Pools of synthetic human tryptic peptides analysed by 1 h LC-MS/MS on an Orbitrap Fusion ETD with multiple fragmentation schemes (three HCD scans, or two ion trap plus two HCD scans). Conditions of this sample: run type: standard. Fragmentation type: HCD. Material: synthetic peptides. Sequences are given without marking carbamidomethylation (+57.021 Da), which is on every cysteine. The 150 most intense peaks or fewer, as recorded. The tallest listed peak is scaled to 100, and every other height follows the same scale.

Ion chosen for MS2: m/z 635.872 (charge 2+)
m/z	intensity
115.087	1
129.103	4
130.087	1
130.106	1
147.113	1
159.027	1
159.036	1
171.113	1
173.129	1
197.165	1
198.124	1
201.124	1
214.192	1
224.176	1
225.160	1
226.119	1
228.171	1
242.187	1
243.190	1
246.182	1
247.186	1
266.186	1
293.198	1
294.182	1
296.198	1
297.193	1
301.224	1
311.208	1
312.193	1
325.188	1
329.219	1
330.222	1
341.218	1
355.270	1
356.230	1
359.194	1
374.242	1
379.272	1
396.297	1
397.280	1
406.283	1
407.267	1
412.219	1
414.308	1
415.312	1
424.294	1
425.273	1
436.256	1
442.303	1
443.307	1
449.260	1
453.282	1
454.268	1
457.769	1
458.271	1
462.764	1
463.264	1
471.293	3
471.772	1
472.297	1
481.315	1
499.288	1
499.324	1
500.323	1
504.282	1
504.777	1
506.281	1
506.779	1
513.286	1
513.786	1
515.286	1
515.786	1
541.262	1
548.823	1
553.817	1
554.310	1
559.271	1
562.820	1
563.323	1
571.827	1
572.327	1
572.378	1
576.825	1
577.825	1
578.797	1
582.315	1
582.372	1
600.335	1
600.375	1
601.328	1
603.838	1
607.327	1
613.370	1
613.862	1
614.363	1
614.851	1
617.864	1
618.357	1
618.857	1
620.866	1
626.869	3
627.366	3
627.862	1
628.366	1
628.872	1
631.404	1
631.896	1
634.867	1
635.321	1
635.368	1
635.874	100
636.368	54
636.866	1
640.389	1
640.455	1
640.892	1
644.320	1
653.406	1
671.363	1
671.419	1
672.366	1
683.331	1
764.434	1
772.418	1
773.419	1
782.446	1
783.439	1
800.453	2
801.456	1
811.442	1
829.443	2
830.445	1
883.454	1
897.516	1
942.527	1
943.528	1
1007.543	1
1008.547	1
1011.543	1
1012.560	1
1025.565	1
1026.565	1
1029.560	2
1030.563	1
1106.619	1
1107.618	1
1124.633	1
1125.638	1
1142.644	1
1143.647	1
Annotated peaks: 147.11 -> y1 +K, 246.18 -> y2 +V, 374.24 -> y3 +Q, 471.29 -> y4 +P, 600.34 -> y5 +E, 772.42 -> y7 +TA, 829.44 -> y8 +G, 942.53 -> y9 +L, 471.77 -> y9++, 1029.56 -> y10 +S, 515.29 -> y10++, 1142.64 -> y11 +L, 571.83 -> y11++, 242.19 -> b2 +KL, 329.22 -> b3 +S, 442.30 -> b4 +L, 499.32 -> b5 +G, 600.38 -> b6 +T, 800.45 -> b8 +AE, 449.26 -> b9++ +P, 1025.57 -> b10 +Q, 513.29 -> b10++, 1124.63 -> b11 +V, 562.82 -> b11++, 129.10 -> y1-H2O, 130.09 -> y1-NH3, 228.17 -> y2-H2O, 356.23 -> y3-H2O, 453.28 -> y4-H2O, 454.27 -> y4-NH3, 462.76 -> y9-H2O++, 1011.54 -> y10-H2O, 506.28 -> y10-H2O++, 224.18 -> b2-H2O, 225.16 -> b2-NH3, 311.21 -> b3-H2O, 312.19 -> b3-NH3, 424.29 -> b4-H2O, 425.27 -> b4-NH3, 481.32 -> b5-H2O, 653.41 -> b7-H2O, 782.45 -> b8-H2O, 504.28 -> b10-H2O++, 504.78 -> b10-NH3++, 1106.62 -> b11-H2O, 553.82 -> b11-H2O++, 554.31 -> b11-NH3++, 214.19 -> a2, 301.22 -> a3, 414.31 -> a4, 572.38 -> a6, 626.87 -> precursor-H2O++, 627.37 -> precursor-NH3++, 635.87 -> precursor++, 171.11 -> internal LG, 173.13 -> internal LS-CO, 198.12 -> internal PQ-CO, 201.12 -> internal LS, 226.12 -> internal PQ, 325.19 -> internal PQV, 359.19 -> internal SLGT, 130.11 -> y1-H2O iso1, 243.19 -> b2 iso1, 247.19 -> y2 iso1, 330.22 -> b3 iso1, 415.31 -> a4 iso1, 443.31 -> b4 iso1, 463.26 -> y9-H2O++ iso1, 472.30 -> y4 iso1, 500.32 -> b5 iso1, 506.78 -> y10-H2O++ iso1, 513.79 -> b10++ iso1, 515.79 -> y10++ iso1, 563.32 -> b11++ iso1, 572.33 -> y11++ iso1, 627.86 -> precursor-NH3++ iso1, 628.37 -> precursor-NH3++ iso2, 628.87 -> precursor-NH3++ iso3, 773.42 -> y7 iso1, 801.46 -> b8 iso1, 830.45 -> y8 iso1, 943.53 -> y9 iso1, 1026.57 -> b10 iso1, 1030.56 -> y10 iso1, 1107.62 -> b11-H2O iso1, 1125.64 -> b11 iso1, 1143.65 -> y11 iso1
Candidate: KLSLGTAEPQVK
Posterior probability: 99%
Calculated monoisotopic mass: 1269.7293 Da; Matched intensity: 70%; Cleavages seen: 11 of 11; Residues whose order the peaks leave open: none